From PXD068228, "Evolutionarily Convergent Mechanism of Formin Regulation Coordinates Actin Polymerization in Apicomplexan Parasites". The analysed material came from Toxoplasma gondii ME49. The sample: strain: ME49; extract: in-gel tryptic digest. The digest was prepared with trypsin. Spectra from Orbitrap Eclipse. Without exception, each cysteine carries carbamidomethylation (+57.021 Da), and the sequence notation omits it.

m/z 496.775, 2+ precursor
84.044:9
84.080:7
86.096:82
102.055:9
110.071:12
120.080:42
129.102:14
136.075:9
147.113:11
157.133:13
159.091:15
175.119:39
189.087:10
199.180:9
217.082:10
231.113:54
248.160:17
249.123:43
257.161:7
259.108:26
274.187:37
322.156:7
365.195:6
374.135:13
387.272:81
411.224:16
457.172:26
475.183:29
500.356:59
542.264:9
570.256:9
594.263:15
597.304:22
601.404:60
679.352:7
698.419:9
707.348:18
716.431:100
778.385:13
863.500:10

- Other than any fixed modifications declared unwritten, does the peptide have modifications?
  Negative.

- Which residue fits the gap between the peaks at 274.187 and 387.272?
  Difference 113.085, in line with leucine or isoleucine (L/I) (residue mass 113.084).

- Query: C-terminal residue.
  Arginine, symbol R.

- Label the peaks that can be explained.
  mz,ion
175.12,y1 +R
274.19,y2 +V
387.27,y3 +I
500.36,y4 +L
601.40,y5 +T
716.43,y6 +D
863.50,y7 +F
257.16,y2-NH3
698.42,y6-H2O
259.11,b2-H2O
374.14,b3-H2O
475.18,b4-H2O
102.06,a1
249.12,a2
189.09,int DT-CO
217.08,int DT
84.04,E-H2O immonium
86.10,L/I immonium
120.08,F immonium

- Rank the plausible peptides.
  - EFDTLIVR: 0.99

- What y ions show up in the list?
  y1, y2, y3, y4, y5, y6 and y7.